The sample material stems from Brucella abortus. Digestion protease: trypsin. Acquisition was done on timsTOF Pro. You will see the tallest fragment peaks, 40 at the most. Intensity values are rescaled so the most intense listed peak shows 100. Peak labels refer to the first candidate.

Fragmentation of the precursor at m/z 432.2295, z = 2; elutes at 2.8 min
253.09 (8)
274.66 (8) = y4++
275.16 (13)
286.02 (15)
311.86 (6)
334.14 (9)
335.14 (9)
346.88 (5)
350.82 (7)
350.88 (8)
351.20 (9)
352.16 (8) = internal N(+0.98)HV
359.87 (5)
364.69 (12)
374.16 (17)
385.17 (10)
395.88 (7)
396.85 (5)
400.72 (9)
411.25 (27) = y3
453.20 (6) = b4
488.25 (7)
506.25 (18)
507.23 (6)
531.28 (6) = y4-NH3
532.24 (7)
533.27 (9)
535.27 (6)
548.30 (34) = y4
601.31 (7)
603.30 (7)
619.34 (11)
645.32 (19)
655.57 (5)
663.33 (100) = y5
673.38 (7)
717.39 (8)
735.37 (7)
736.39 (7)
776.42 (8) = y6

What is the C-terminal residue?
Arginine, written R.

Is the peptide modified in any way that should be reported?
Yes, it is modified: deamidation on N3.

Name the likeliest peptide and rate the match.
SLN(+0.98)HVHR, probability 95%